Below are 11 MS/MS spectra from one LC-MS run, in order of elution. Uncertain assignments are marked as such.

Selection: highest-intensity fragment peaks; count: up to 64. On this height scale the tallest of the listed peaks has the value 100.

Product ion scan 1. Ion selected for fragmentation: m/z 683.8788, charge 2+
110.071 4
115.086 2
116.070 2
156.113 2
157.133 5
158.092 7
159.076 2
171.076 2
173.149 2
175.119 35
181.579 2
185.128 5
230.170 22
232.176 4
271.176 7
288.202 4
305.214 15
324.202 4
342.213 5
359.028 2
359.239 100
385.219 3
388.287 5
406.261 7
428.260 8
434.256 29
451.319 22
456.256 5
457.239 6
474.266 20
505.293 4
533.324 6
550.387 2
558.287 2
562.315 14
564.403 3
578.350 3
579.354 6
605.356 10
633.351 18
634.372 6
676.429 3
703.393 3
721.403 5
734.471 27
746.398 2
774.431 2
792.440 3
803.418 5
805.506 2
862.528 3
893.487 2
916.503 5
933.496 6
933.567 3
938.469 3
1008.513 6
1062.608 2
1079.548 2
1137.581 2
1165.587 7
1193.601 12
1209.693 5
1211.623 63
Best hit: [TMTpro]-EVTSATN[Deamidated]ALR
ID confidence: confident, 99%
Other possibilities: n/a
Peaks accounted for: 359.239 -> y3; 175.119 -> y1; 434.256 -> b1; 474.266 -> y4; 305.214 -> whole tag; 406.261 -> a1; 271.176 -> y2-NH3; 158.092 -> y1-NH3; 634.372 -> b3; 457.239 -> y4-NH3; 533.324 -> b2; 1008.513 -> b7; 933.496 -> y9; 157.133 -> int AL-CO; 185.128 -> int AL; 342.213 -> y3-NH3; 721.403 -> b4; 456.256 -> y4-H2O; 288.202 -> y2; 792.440 -> b5; 703.393 -> b4-H2O; 159.076 -> int SA; 774.431 -> b5-H2O; 893.487 -> b6; 1079.548 -> b8; 558.287 -> y5-NH3

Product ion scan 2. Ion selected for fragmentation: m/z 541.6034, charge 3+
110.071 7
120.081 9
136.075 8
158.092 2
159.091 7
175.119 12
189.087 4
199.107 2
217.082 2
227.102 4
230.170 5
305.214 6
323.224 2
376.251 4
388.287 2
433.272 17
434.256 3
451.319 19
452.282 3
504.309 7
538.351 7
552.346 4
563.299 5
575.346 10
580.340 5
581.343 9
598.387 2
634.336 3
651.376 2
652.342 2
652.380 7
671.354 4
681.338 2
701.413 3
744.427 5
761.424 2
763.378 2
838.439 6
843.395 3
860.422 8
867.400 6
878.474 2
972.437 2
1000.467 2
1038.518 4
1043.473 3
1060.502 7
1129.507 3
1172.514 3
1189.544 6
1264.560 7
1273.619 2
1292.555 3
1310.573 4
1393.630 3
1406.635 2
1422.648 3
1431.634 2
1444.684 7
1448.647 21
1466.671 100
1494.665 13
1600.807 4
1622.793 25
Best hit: [TMTpro]-EEAESTLQSFR and a sodium ion in place of a proton (+21.982 Da), position not fixed by the fragments
ID confidence: possible, 40%
Other possibilities: n/a
Peaks accounted for: 1622.793 -> precursor; 175.119 -> y1; 120.081 -> imm F; 1060.502 -> y9; 1189.544 -> y10; 305.214 -> whole tag; 838.439 -> y7; 563.299 -> b2; 434.256 -> b1; 634.336 -> b3; 1172.514 -> y10-NH3; 1043.473 -> y9-NH3; 158.092 -> y1-NH3; 972.437 -> y8-NH3

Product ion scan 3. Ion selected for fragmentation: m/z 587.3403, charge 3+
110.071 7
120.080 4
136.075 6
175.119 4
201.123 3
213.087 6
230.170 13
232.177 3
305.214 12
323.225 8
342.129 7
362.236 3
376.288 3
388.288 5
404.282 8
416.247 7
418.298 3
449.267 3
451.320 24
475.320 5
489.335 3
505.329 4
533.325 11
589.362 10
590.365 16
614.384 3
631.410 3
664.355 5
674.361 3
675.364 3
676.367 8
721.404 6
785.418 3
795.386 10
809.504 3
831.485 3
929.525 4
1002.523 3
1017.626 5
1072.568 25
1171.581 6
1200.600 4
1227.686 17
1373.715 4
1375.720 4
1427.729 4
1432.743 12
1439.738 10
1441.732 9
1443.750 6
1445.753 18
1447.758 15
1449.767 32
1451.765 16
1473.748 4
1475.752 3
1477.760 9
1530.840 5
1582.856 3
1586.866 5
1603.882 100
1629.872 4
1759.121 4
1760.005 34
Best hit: none found

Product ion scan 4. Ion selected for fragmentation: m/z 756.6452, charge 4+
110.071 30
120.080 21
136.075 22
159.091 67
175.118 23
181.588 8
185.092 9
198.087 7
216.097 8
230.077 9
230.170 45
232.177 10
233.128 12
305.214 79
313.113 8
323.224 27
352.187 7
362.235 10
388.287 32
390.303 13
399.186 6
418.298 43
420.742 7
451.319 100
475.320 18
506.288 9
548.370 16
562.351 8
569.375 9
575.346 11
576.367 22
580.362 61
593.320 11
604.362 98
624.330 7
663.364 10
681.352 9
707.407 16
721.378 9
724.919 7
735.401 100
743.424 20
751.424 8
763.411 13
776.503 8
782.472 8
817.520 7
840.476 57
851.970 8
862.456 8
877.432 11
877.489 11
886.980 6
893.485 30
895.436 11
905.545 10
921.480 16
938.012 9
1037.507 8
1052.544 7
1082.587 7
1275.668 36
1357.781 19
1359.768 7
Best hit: [TMTpro]-LGEMWNN[Deamidated]TAADDK[TMTpro]QPYEK[TMTpro]
ID confidence: possible, 55%
Other possibilities: [TMTpro]-LGEMWN[Deamidated]NTAADDK[TMTpro]QPYEK[TMTpro] (unlikely, 35%); [TMTpro]-LGEMWNNTAADDK[TMTpro]Q[Deamidated]PYEK[TMTpro] (unlikely, 5%)
The doubt is over which residue is modified.
Peaks accounted for for the leading candidate: 735.401 -> b4; 451.319 -> y1; 604.362 -> b3; 305.214 -> whole tag; 159.091 -> imm W; 580.362 -> y2; 840.476 -> y4; 418.298 -> b1; 893.485 -> a5; 136.075 -> imm Y; 576.367 -> a3; 743.424 -> y3; 475.320 -> b2; 921.480 -> b5; 707.407 -> a4; 390.303 -> a1; 663.364 -> int DDK[TMTpro]; 230.077 -> int NN[Deamidated]; 562.351 -> y2-H2O; 420.742 -> y4^2+; 886.980 -> y10^2+

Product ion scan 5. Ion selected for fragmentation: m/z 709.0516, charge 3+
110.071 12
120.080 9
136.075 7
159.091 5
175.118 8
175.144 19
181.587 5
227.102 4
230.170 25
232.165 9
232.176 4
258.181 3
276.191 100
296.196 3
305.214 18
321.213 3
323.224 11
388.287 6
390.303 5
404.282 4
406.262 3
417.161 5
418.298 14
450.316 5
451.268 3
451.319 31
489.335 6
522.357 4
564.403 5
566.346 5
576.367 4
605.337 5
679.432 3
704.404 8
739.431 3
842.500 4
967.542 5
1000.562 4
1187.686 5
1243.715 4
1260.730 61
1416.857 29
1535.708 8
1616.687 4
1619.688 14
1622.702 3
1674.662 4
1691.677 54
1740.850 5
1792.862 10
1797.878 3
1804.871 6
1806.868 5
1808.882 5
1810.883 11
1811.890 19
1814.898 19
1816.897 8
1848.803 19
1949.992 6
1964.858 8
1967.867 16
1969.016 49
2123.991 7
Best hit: [TMTpro]-LPGHAGGAARVRGSAGC[Carbamidomethyl]AR
ID confidence: unlikely, 30%
Other possibilities: n/a
Peaks accounted for: 305.214 -> whole tag; 418.298 -> b1; 110.071 -> imm H; 175.118 -> y1; 390.303 -> a1

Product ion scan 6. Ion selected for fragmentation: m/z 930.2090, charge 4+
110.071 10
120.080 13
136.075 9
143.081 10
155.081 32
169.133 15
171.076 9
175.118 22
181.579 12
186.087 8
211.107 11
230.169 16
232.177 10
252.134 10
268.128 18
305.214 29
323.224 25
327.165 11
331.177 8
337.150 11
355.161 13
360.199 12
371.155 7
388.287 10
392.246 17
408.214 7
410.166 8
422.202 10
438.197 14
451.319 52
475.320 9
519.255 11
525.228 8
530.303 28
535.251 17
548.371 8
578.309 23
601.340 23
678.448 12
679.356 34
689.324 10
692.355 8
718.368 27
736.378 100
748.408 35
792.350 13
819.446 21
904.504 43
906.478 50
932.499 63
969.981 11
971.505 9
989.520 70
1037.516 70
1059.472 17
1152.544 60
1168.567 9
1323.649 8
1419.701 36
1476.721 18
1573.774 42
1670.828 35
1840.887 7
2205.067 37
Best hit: [TMTpro]-SGETGPVGP[Oxidation]P[Oxidation]GSPGPP[Oxidation]GPP[Oxidation]GPPGPGIDMSAFAGLGQR
ID confidence: unlikely, 20%
Other possibilities: [TMTpro]-SGETGPVGP[Oxidation]P[Oxidation]GSP[Oxidation]GPPGPP[Oxidation]GPPGPGIDMSAFAGLGQR (unlikely, 20%); [TMTpro]-SGETGPVGPP[Oxidation]GSP[Oxidation]GPPGP[Oxidation]P[Oxidation]GPPGPGIDMSAFAGLGQR (unlikely, 15%); [TMTpro]-SGETGPVGPP[Oxidation]GSPGPP[Oxidation]GP[Oxidation]P[Oxidation]GPPGPGIDMSAFAGLGQR (unlikely, 10%)
The doubt is over which residue is modified.
Peaks accounted for for the leading candidate: 736.378 -> b5; 989.520 -> b8; 1037.516 -> y10; 932.499 -> b7; 1152.544 -> y11; 906.478 -> y9; 904.504 -> a7; 1573.774 -> y16; 2205.067 -> y23; 1419.701 -> y14; 748.408 -> y7; 1670.828 -> y17; 679.356 -> b4; 155.081 -> int GP; 305.214 -> whole tag; 530.303 -> y5; 718.368 -> b5-H2O; 578.309 -> b3; 601.340 -> y6; 175.118 -> y1; 819.446 -> y8; 268.128 -> int GPP[Oxidation]; 1476.721 -> y15; 535.251 -> int PP[Oxidation]GPP[Oxidation]G; 392.246 -> b1; 438.197 -> int P[Oxidation]GPP[Oxidation]G; 120.080 -> imm F; 355.161 -> int P[Oxidation]GSP; 360.199 -> y3; 519.255 -> int PGPP[Oxidation]GP; 211.107 -> int PP[Oxidation]; 143.081 -> int GP[Oxidation]-CO; 252.134 -> int PGP; 422.202 -> int PGPP[Oxidation]G; 171.076 -> int GP[Oxidation]; 971.505 -> b8-H2O; 525.228 -> int P[Oxidation]P[Oxidation]GSPG; 186.087 -> int GQ; 371.155 -> int P[Oxidation]P[Oxidation]GS; 1840.887 -> y19

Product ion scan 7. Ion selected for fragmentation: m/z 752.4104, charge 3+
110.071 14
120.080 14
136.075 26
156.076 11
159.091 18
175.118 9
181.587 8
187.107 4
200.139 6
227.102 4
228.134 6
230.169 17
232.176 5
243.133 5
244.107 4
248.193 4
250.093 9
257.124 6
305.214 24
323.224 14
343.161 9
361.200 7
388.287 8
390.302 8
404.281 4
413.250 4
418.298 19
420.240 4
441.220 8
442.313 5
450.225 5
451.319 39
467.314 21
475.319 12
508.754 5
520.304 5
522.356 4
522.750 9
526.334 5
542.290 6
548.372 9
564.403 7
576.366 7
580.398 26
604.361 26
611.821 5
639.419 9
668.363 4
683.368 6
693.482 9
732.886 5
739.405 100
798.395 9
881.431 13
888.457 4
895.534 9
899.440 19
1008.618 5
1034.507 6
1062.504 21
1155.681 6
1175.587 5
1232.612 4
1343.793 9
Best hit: not identified

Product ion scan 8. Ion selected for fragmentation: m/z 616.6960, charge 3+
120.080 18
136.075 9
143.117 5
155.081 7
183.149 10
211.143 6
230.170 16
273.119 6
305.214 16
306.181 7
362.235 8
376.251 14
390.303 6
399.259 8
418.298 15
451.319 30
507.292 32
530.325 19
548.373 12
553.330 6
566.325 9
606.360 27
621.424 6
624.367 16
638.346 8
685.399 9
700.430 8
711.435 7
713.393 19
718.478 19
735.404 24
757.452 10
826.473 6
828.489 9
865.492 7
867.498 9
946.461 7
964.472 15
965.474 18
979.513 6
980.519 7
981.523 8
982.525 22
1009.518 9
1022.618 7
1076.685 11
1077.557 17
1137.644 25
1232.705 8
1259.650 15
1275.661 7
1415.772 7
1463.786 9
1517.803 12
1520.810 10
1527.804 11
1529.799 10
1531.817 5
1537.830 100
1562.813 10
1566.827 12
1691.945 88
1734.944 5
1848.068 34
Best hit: unassigned

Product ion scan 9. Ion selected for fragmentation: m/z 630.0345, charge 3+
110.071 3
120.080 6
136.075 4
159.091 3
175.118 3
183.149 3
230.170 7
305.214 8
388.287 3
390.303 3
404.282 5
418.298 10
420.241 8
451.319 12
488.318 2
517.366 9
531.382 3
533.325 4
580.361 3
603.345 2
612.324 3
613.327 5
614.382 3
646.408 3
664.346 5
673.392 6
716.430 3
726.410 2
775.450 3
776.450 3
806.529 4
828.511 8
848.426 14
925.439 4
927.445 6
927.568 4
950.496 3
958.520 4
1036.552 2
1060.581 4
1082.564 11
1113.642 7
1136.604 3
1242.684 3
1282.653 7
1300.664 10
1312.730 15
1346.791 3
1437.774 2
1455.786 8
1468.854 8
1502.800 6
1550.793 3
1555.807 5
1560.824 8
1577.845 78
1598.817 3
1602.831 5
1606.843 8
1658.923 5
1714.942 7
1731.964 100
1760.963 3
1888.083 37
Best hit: [TMTpro]-DLLEVADILEK[TMTpro] + a sodium ion in place of a proton (+21.982 Da) (site open)
ID confidence: possible, 40%
Other possibilities: n/a
Peaks accounted for: 1888.083 -> precursor; 451.319 -> y1; 1082.564 -> b7; 1468.854 -> y10; 420.241 -> b1; 305.214 -> whole tag; 1113.642 -> y7; 613.327 -> y8-NH3^2+; 533.325 -> b2; 806.529 -> y4; 646.408 -> b3; 775.450 -> b4; 580.361 -> y2; 1242.684 -> y8; 726.410 -> y10-NH3^2+; 1437.774 -> b10

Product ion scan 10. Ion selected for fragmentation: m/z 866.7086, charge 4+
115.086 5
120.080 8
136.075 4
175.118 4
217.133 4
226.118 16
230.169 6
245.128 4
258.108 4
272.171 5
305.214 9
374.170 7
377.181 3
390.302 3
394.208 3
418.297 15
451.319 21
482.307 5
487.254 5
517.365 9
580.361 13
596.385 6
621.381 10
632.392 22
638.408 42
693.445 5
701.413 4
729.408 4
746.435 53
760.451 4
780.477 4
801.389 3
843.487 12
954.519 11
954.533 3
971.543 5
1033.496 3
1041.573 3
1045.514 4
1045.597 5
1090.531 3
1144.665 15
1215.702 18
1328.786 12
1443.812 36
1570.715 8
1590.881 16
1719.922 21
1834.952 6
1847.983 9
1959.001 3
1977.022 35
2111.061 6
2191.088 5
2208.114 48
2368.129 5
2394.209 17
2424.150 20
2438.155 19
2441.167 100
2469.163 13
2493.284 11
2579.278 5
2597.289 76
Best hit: [TMTpro]-LVDNPQVSVPFELQWMLIHC[Carbamidomethyl]DPLRPR
ID confidence: probable, 90%
Other possibilities: n/a
Peaks accounted for: 746.435 -> b4; 2208.114 -> y17; 638.408 -> y5; 632.392 -> b3; 2394.209 -> y19; 418.297 -> b1; 843.487 -> b5; 954.519 -> b6-NH3; 2493.284 -> y20; 621.381 -> y5-NH3; 517.365 -> b2; 305.214 -> whole tag; 120.080 -> imm F; 374.170 -> int PFE; 2111.061 -> y16; 1834.952 -> y14; 487.254 -> int PFEL; 971.543 -> b6; 2191.088 -> y17-NH3; 272.171 -> y2; 175.118 -> y1; 729.408 -> b4-NH3; 1033.496 -> y8-NH3; 390.302 -> a1; 801.389 -> int PFELQW

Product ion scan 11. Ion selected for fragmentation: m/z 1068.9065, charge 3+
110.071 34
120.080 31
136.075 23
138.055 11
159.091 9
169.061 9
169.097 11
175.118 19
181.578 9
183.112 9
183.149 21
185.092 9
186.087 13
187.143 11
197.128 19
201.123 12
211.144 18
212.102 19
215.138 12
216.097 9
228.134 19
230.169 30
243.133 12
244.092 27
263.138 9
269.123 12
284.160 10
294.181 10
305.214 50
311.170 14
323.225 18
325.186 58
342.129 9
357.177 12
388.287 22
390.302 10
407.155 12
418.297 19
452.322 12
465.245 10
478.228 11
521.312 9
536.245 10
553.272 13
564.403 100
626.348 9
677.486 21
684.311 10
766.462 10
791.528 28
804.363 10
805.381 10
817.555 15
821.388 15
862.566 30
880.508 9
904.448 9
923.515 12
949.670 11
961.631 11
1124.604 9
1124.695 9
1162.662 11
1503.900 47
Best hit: ISTPLNPGNPVNNQMFIQDYVANLLK[TMTpro]
ID confidence: probable, 90%
Other possibilities: n/a
Peaks accounted for: 564.403 -> y2; 325.186 -> int PLN; 305.214 -> whole tag; 120.080 -> imm F; 862.566 -> y5; 791.528 -> y4; 136.075 -> imm Y; 677.486 -> y3; 311.170 -> int NPV; 553.272 -> int PVNNQ; 269.123 -> int NPG; 407.155 -> int QDY; 201.123 -> b2; 357.177 -> int IQD; 961.631 -> y6; 284.160 -> b3-H2O; 465.245 -> int PGNPV; 684.311 -> int PVNNQM; 626.348 -> b6; 1124.695 -> y7; 183.112 -> b2-H2O

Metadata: Species: Mus musculus. Cell lysis in SDS/TEAB, S-trap trypsin digestion, TMTpro labelling, basic pH fractionation into 12 concatenated fractions; part analysed as total proteome, rest Fe-NTA phosphopeptide enriched; nanoLC C18 120 min gradient, Orbitrap Eclipse DDA. The sample: material: chondrocytes; extract: total protein (unenriched); fraction: 02. Proteolysis was carried out with trypsin.